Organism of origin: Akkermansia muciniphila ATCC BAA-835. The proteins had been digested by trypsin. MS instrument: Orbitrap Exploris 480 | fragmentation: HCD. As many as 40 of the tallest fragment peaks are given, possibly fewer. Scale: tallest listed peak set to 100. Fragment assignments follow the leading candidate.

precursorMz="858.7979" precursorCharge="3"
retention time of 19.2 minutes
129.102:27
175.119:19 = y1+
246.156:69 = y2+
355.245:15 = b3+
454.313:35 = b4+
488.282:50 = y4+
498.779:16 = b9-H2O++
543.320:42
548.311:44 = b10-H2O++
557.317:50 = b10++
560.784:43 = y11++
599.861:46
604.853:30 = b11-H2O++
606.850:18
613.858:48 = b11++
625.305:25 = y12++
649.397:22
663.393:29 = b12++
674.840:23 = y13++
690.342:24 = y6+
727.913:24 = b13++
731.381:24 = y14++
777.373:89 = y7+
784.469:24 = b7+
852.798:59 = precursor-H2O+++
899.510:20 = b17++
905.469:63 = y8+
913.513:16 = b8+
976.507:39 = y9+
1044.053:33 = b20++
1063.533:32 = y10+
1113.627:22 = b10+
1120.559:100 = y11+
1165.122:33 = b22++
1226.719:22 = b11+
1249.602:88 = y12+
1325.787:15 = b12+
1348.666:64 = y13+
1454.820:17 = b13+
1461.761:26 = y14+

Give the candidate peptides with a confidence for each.
  RVVVSKDETVIVEGSAKSSDIEAR	99%

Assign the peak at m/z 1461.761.
m/z 1461.761 is y14+: the last 14 residues (IVEGSAKSSDIEAR), charge 1+.